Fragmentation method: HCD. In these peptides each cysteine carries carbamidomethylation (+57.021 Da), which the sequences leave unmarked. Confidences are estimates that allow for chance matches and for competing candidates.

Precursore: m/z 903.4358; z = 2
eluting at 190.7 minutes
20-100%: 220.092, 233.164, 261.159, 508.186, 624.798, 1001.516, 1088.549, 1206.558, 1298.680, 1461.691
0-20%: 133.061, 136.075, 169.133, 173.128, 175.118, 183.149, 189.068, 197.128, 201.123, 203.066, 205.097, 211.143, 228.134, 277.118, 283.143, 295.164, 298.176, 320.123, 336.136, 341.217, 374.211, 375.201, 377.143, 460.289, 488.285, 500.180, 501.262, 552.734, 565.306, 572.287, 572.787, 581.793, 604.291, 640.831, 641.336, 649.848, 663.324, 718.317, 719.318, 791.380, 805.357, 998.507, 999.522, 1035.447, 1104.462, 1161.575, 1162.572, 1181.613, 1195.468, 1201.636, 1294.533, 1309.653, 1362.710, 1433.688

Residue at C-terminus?
R, arginine.

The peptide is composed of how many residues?
Length: 17 residues.

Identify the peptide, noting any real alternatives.
MGFGDPLSPLQSMAAQR
Certainty: 99%
Close rivals: nothing close

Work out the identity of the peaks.
173.128: int(LS-CO), 175.118: y1, 183.149: int(PL-CO), 189.068: b2, 201.123: int(LS), 205.097: int(GF), 211.143: int(PL), 298.176: int(PLS), 320.123: int(FGD), 336.136: b3, 374.211: y3, 377.143: int(GFGD), 501.262: y9++, 508.186: b5, 640.831: y12-H2O++, 641.336: y12-NH3++, 649.848: y12++, 663.324: y6, 718.317: b7, 791.380: y7, 805.357: b8, 1001.516: y9, 1088.549: y10, 1201.636: y11, 1298.680: y12

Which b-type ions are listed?
b2, b3, b5, b7 and b8.